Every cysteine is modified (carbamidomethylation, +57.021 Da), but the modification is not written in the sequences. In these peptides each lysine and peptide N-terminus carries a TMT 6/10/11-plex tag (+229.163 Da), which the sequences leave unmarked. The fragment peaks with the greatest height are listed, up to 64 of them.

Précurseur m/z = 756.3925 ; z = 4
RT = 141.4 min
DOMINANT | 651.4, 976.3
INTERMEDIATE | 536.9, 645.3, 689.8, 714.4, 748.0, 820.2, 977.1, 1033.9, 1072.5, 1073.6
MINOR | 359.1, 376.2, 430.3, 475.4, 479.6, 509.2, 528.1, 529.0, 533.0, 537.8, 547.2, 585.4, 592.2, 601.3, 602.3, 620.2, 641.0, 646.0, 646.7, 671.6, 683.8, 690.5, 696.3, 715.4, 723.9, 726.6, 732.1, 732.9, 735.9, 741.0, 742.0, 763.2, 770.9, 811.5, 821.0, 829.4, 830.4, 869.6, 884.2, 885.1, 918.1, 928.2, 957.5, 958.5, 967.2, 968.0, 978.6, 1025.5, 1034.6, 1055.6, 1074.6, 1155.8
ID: SIGGGIDQDPSQNPFSEDKTDK (very high)
Mods: only the fixed ones
Elemental formula: C121[13C]12H211N30[15N]3O46
Monoisotopic mass: 3021.5500 Da
Explained intensity: 62%
Cleavages seen: 10 of 21
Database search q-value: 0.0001
Protein match: Tax1-binding protein 3 (Tax1bp3, Q4QQV1)
Precursor neutral mass: 3021.541 Da
Termini: one end was not made by the enzyme
Stretches of unproven order: S1-I2, P10-Q12, P14-K19, T20-D21
Assignments:
376.2: y1
430.3: b2
536.9: b9^2
592.2: y3
601.3: b5
602.3: b5 13C
645.3: y13-H2O^3 or y13-NH3^3
651.4: y13^3
689.8: y14^3
714.4: b6
715.4: b6 13C
763.2: y9^2
811.5: b7-H2O
820.2: y10^2
829.4: b7
830.4: b7 13C
957.5: b8
958.5: b8 13C
976.3: y13^2
1033.9: y14^2
1072.5: b9
1073.6: b9 13C

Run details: Species of origin: Rattus norvegicus. Conditions of this sample: strain: Han Wistar (RjHan:WI); time: 12 weeks on diet; diet: CDAA and CSAA animals mixed in one TMT plex. Proteins were digested with trypsin. The instrument in this experiment was Orbitrap Fusion Lumos; ions were fragmented by CID. Expect fragment mass errors of up to 0.5 m/z.